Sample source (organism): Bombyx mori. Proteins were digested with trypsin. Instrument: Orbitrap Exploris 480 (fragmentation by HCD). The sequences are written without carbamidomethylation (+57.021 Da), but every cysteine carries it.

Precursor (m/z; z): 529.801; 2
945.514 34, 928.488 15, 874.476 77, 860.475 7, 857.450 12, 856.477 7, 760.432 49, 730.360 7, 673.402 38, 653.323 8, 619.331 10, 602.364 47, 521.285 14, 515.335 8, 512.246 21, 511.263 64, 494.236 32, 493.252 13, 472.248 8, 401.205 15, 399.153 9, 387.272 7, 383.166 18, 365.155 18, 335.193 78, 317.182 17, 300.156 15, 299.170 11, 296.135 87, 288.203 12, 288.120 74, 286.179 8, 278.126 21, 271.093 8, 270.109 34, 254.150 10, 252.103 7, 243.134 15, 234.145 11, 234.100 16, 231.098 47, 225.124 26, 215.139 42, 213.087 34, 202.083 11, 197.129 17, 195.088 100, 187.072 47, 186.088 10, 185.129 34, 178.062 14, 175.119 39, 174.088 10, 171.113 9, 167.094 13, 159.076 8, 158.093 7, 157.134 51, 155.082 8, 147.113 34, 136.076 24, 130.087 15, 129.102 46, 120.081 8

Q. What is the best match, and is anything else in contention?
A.
* LANSASQVIR, almost certain

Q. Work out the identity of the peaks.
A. 874.48 -> y_8 | 157.13 -> a_2 | 760.43 -> y_7 | 602.36 -> y_5 | 175.12 -> y_1 | 673.40 -> y_6 | 185.13 -> b_2 | 945.51 -> y_9 | 928.49 -> y_9-NH3 | 521.29 -> precursor-NH3^2+ | 857.45 -> y_8-NH3 | 288.20 -> y_2 | 299.17 -> b_3 | 515.34 -> y_4 | 387.27 -> y_3 | 158.09 -> y_1-NH3

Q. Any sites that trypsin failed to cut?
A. Missed cleavages: none.

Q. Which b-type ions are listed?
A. b2 and b3.

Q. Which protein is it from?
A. Fibrillar collagen NC1 domain-containing protein (A0A8R2AI23), residues 161 to 170.